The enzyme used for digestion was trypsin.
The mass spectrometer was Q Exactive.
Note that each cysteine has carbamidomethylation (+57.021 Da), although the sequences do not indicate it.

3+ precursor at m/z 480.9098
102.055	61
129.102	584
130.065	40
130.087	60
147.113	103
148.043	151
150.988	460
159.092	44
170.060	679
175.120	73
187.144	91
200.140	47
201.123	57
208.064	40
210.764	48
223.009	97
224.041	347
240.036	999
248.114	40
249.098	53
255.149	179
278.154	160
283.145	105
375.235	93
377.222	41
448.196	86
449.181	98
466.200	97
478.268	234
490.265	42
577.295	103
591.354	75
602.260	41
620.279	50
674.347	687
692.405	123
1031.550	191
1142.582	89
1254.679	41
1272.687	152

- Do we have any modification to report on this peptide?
  Nope.

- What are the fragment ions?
  147.113 y1 +K; 278.154 y2 +M; 377.222 y3 +V; 478.268 y4 +T; 591.354 y5 +I; 692.405 y6 +T; 466.200 b4; 620.279 b6 +PG; 129.102 y1-H2O; 130.087 y1-NH3; 248.114 b2-H2O; 249.098 b2-NH3; 448.196 b4-H2O; 449.181 b4-NH3; 102.055 imm E

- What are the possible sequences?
  QHAEPGETITVMK, 0.99